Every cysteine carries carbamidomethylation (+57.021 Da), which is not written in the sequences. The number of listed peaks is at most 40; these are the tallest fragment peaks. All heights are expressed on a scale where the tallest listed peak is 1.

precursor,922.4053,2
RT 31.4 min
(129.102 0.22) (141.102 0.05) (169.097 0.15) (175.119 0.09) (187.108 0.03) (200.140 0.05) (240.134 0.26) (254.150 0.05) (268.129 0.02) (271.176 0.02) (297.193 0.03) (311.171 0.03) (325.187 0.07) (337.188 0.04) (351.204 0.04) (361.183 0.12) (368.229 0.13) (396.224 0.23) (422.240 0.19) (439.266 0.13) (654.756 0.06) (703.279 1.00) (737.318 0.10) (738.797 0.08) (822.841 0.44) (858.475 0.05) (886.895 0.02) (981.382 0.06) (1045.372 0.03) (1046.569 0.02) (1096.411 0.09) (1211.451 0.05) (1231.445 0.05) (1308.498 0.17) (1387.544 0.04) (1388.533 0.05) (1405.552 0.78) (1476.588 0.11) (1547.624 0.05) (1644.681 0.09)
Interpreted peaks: 175.119 = y1; 361.183 = y3; 737.318 = y6; 981.382 = y8; 1096.411 = y9; 1211.451 = y10; 1308.498 = y11; 654.756 = y11++; 1405.552 = y12; 703.279 = y12++; 1476.588 = y13; 738.797 = y13++; 1547.624 = y14; 1644.681 = y15; 822.841 = y15++; 886.895 = y16++; 200.140 = b2; 297.193 = b3; 368.229 = b4; 439.266 = b5; 1387.544 = y12-H2O; 1388.533 = y12-NH3; 351.204 = b4-NH3; 422.240 = b5-NH3; 141.102 = internal-PA-CO; 169.097 = internal-PA; 240.134 = internal-PAA; 337.188 = internal-PAAP
Call: AKPAAPPDDEDNFDADR
Confidence in the match: secure, 99%
Chemical formula: C77H114N22O31
Monoisotopic mass: 1842.8020 Da
Cleavages seen: 12 of 16
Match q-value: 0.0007
Source protein: DUF1013 domain-containing protein (EHO51_08670, A0A3G8M515)
Protein positions: 210-226
Neutral mass: 1842.796 Da
Residues the ladder does not order: E10-D11, N12-D14, A15-D16

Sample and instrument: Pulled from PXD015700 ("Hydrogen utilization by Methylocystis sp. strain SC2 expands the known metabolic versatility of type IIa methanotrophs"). The specimen is from Methylocystis hydrogenophila. The sample: strain: SC2; material: cells. Digest: trypsin. The mass spectrometer was Q Exactive.